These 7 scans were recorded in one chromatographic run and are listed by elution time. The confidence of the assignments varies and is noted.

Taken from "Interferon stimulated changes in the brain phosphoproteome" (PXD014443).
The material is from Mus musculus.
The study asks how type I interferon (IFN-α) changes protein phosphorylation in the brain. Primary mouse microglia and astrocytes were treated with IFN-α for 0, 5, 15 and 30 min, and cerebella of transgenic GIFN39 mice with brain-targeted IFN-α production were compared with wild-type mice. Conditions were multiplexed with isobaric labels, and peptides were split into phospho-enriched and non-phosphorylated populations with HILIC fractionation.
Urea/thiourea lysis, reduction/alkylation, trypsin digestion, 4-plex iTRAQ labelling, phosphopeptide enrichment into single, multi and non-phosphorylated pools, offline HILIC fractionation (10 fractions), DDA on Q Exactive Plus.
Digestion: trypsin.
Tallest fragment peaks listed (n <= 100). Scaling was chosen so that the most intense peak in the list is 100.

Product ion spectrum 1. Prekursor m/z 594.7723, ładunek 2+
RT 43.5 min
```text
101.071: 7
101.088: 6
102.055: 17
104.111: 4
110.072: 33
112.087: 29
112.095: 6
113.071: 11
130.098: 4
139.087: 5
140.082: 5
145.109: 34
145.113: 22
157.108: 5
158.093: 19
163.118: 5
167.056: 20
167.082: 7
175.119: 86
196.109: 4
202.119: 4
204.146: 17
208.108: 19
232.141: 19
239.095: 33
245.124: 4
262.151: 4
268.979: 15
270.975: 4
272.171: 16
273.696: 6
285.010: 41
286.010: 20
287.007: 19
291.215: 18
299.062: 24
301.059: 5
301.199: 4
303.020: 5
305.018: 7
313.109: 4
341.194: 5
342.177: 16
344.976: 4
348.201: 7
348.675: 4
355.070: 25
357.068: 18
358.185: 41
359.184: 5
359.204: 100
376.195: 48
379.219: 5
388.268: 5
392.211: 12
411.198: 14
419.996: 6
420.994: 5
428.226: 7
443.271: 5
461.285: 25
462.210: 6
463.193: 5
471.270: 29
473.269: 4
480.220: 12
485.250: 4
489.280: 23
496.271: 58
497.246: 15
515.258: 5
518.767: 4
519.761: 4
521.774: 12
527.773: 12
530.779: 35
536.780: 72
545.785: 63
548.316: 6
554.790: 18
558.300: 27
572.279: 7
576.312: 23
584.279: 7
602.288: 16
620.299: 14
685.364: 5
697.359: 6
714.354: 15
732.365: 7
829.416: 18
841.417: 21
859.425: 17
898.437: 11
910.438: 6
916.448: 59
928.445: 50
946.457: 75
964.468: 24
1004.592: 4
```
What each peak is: 175.119: y1+ +R, 262.151: y2+ +S, 359.204: y3+ +P, 232.141: b1+ +[iTRAQ4plex]-S, 376.195: b3+ +GS, 489.280: b4+ +I, 576.312: b5+ +S, 157.108: y1-H2O+, 158.093: y1-NH3+, 245.124: y2-NH3+, 341.194: y3-H2O+, 342.177: y3-NH3+, 428.226: y4-H3PO4+, 515.258: y5-H3PO4+, 602.288: y6-H3PO4+, 859.425: y9-H3PO4+, 358.185: b3-H2O+, 471.270: b4-H2O+, 558.300: b5-H2O+, 732.365: b7-H3PO4+, 829.416: b8-H3PO4+, 916.448: b9-H3PO4+, 204.146: a1+, 348.201: a3+, 461.285: a4+, 548.316: a5+, 545.785: p-H3PO4++, 112.087: immonium R-NH3, 145.109: intact tag
Matches:
1. [iTRAQ4plex]-SGSISSS[Phospho]PSR: near certain, 98%

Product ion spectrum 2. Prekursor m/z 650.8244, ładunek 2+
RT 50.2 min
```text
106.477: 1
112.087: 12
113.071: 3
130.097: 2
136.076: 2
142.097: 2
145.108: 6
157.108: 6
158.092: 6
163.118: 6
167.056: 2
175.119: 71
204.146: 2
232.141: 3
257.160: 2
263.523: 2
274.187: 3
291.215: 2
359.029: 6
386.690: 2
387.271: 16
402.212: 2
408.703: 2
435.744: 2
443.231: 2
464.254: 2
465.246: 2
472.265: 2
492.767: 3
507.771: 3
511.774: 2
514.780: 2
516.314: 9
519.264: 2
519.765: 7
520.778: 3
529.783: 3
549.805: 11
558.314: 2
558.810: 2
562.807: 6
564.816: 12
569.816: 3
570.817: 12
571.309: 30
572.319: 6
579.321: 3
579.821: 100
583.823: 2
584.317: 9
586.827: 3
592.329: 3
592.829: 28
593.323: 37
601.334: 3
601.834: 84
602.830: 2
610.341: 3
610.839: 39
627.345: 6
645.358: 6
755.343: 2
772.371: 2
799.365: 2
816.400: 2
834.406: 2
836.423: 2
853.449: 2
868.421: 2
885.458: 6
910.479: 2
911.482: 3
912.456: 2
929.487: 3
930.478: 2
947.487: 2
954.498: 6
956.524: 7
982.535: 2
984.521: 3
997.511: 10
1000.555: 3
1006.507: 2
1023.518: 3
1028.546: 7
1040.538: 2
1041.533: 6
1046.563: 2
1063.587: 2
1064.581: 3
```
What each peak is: 175.119: y1+ +R, 274.187: y2+ +V, 387.271: y3+ +L, 516.314: y4+ +E, 645.358: y5+ +E, 232.141: b1+ +[iTRAQ4plex]-S, 157.108: y1-H2O+, 158.092: y1-NH3+, 257.160: y2-NH3+, 627.345: y5-H2O+, 435.744: y7-H3PO4++, 402.212: b3-H3PO4+, 558.314: b4-H3PO4+, 816.400: b6-H3PO4+, 408.703: b6-H3PO4++, 929.487: b7-H3PO4+, 465.246: b7-H3PO4++, 1028.546: b8-H3PO4+, 514.780: b8-H3PO4++, 204.146: a1+, 601.834: p-H3PO4++, 112.087: immonium R-NH3, 145.108: intact tag
Matches:
1. [iTRAQ4plex]-STS[Phospho]REELVR: near certain, 98%

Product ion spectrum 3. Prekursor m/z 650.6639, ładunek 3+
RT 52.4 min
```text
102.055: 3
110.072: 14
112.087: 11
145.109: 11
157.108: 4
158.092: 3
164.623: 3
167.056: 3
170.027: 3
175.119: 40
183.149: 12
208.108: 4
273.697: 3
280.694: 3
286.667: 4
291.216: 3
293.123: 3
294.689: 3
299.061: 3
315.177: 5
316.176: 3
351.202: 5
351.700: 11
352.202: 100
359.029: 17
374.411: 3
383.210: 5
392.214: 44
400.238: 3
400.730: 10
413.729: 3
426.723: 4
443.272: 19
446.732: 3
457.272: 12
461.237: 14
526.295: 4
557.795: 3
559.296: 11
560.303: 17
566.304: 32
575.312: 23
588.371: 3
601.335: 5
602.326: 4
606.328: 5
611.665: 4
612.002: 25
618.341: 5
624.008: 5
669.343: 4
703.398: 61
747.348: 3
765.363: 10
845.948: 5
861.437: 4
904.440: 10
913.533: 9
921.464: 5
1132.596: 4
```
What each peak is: 175.119: y1+ +R, 286.667: y5++, 315.177: y6++ +G, 392.214: y8++ +PG, 316.176: b2+ +[iTRAQ4plex]-GN, 588.371: b3+ +K[iTRAQ4plex], 294.689: b3++, 703.398: b4+ +D, 352.202: b4++, 400.730: b5++ +P, 913.533: b6+ +L, 457.272: b6++, 157.108: y1-H2O+, 158.092: y1-NH3+, 400.238: y3-H2O+, 669.343: y7-NH3+, 383.210: y8-H2O++, 426.723: y9-H3PO4++, 575.312: y12-H3PO4++, 112.087: immonium R-NH3, 145.109: intact tag
Matches:
1. [iTRAQ4plex]-GNK[iTRAQ4plex]DPLSS[Phospho]PGGPGSRR: very likely, 95%
2. [iTRAQ4plex]-GNK[iTRAQ4plex]DPLS[Phospho]SPGGPGSRR: long shot, 5%
The site of the modification is ambiguous.

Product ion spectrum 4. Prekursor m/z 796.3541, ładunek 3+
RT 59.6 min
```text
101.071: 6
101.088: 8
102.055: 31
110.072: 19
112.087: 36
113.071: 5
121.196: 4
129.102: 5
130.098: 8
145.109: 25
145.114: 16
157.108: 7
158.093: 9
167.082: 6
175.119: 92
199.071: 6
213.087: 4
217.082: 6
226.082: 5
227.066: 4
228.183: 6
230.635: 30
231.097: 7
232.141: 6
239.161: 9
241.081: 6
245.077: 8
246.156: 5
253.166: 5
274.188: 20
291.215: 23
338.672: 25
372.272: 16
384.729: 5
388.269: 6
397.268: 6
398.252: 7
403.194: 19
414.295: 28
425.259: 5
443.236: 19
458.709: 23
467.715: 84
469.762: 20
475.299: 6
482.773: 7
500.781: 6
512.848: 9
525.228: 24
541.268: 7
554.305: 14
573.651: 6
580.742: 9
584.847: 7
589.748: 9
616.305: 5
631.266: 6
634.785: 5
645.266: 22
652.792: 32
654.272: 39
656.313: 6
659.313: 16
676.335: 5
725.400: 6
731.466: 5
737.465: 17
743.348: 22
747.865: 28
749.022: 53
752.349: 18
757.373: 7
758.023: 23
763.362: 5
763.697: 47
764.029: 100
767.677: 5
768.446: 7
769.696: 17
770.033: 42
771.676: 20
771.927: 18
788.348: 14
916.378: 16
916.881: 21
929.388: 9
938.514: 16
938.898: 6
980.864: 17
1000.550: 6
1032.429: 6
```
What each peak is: 175.119: y1+ +R, 230.635: y3++ +RE, 676.335: y5+ +SE, 338.672: y5++, 403.194: y6++ +E, 467.715: y7++ +E, 525.228: y8++ +D, 589.748: y9++ +E, 654.272: y10++ +E, 414.295: b2+ +[iTRAQ4plex]-LR, 157.108: y1-H2O+, 158.093: y1-NH3+, 443.236: y3-NH3+, 659.313: y5-NH3+, 788.348: y6-NH3+, 458.709: y7-H2O++, 1032.429: y8-NH3+, 580.742: y9-H2O++, 645.266: y10-H2O++, 397.268: b2-NH3+, 768.446: b6-H3PO4+, 384.729: b6-H3PO4++, 763.697: p-H3PO4+++, 102.055: immonium E, 112.087: immonium R-NH3, 145.109: intact tag, 764.029: p-H3PO4+++ isotope
Matches:
1. [iTRAQ4plex]-LRPS[Phospho]TSVDEEDEESERER: toss-up, 45%
2. [iTRAQ4plex]-LRPSTS[Phospho]VDEEDEESERER: long shot, 35%
3. [iTRAQ4plex]-LRPST[Phospho]SVDEEDEESERER: long shot, 15%
The site of the modification is ambiguous.

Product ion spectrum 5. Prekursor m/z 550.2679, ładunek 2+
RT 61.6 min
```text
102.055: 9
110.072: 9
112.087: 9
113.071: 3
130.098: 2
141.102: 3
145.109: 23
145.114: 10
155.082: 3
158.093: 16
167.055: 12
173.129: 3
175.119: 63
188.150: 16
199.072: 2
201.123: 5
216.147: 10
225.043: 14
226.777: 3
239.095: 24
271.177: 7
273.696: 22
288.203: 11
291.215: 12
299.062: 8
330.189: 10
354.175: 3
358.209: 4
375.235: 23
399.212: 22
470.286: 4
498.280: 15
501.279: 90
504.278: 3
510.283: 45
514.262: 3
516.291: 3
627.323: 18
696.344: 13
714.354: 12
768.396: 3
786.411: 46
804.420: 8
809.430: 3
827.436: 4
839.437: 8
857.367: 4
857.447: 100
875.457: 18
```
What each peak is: 175.119: y1+ +R, 288.203: y2+ +L, 375.235: y3+ +S, 504.278: y4+ +E, 216.147: b1+ +[iTRAQ4plex]-A, 330.189: b3+ +GG, 158.093: y1-NH3+, 271.177: y2-NH3+, 358.209: y3-NH3+, 786.411: y8-H3PO4+, 399.212: b4-H3PO4+, 498.280: b5-H3PO4+, 627.323: b6-H3PO4+, 714.354: b7-H3PO4+, 827.436: b8-H3PO4+, 188.150: a1+, 501.279: p-H3PO4++, 173.129: SL-CO internal, 201.123: SL internal, 102.055: immonium E, 112.087: immonium R-NH3, 145.109: intact tag
Matches:
1. [iTRAQ4plex]-AGGS[Phospho]VESLR: near certain, 99%

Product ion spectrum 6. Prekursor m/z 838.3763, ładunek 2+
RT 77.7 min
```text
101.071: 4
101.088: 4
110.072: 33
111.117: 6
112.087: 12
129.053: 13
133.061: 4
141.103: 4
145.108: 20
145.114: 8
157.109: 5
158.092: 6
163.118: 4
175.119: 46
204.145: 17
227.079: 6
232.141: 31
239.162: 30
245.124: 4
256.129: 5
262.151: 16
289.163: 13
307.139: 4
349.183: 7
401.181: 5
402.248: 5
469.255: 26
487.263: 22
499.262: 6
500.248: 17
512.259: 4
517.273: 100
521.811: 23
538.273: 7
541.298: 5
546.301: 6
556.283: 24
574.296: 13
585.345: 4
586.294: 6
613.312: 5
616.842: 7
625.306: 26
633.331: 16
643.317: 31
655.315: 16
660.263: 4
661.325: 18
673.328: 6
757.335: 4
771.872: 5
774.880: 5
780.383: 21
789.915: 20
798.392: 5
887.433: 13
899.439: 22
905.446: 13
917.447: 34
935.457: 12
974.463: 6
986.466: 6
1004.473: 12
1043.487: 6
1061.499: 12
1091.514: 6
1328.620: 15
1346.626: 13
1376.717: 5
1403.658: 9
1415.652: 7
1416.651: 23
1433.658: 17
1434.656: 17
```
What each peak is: 175.119: y1+ +R, 262.151: y2+ +S, 349.183: y3+ +S, 517.273: y5+ +PA, 232.141: b1+ +[iTRAQ4plex]-S, 289.163: b2+ +G, 487.263: b4+ +PT, 574.296: b5+ +S, 661.325: b6+ +S, 905.446: b8+ +PF, 157.109: y1-H2O+, 158.092: y1-NH3+, 245.124: y2-NH3+, 499.262: y5-H2O+, 500.248: y5-NH3+, 586.294: y6-H3PO4+, 673.328: y7-H3PO4+, 917.447: y9-H3PO4+, 1004.473: y10-H3PO4+, 1091.514: y11-H3PO4+, 1346.626: y14-H3PO4+, 469.255: b4-H2O+, 556.283: b5-H2O+, 643.317: b6-H2O+, 887.433: b8-H2O+, 974.463: b9-H2O+, 1061.499: b10-H3PO4+, 1403.658: b14-H3PO4+, 204.145: a1+, 546.301: a5+, 633.331: a6+, 256.129: GPT internal, 112.087: immonium R-NH3, 145.108: intact tag
Matches:
1. [iTRAQ4plex]-SGPTSSPFSS[Phospho]PASSR: near certain, 98%

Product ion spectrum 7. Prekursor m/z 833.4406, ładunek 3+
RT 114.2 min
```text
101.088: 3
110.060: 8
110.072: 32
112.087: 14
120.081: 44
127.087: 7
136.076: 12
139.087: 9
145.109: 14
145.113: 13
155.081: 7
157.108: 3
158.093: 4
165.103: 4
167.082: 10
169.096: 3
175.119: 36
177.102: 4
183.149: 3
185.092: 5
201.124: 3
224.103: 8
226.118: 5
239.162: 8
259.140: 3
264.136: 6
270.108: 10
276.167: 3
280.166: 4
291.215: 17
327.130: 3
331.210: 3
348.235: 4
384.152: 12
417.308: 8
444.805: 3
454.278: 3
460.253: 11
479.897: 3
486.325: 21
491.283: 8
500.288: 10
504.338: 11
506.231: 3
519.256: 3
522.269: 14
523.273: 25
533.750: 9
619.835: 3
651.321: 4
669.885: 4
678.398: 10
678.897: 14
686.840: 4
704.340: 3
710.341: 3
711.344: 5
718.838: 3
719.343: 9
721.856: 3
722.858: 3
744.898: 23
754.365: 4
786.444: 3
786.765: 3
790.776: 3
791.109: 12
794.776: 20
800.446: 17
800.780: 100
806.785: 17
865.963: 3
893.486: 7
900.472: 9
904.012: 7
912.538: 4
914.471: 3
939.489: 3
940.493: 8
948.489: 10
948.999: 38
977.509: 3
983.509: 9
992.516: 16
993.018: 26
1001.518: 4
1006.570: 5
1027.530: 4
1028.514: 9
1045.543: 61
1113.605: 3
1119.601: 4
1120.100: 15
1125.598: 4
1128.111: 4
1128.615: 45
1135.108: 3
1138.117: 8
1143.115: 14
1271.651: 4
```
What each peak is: 175.119: y1+ +R, 276.167: y2+ +T, 651.321: y6+, 948.489: y9+ +PSL, 1045.543: y10+ +P, 523.273: y10++, 744.898: y14++, 865.963: y16++ +LE, 417.308: b1+ +[iTRAQ4plex]-K[iTRAQ4plex], 504.338: b2+ +S, 157.108: y1-H2O+, 158.093: y1-NH3+, 259.140: y2-NH3+, 1027.530: y10-H2O+, 1028.514: y10-NH3+, 1271.651: y12-NH3+, 900.472: y17-H3PO4++, 948.999: y18-H3PO4++, 486.325: b2-H2O+, 912.538: b6-H3PO4+, 500.288: b7-H3PO4++, 678.398: b10-H3PO4++, 904.012: b15-H3PO4++, 1113.605: b19-H3PO4++, 800.780: p-H3PO4+++, 167.082: SP-H2O internal, 185.092: SP internal, 201.124: SL internal, 454.278: LSRP internal, 112.087: immonium R-NH3, 120.081: immonium F, 145.109: intact tag, 678.897: b10-H3PO4++ isotope
Matches:
1. [iTRAQ4plex]-K[iTRAQ4plex]SPS[Phospho]LESLSRPPSLGFGNTR: near certain, 98%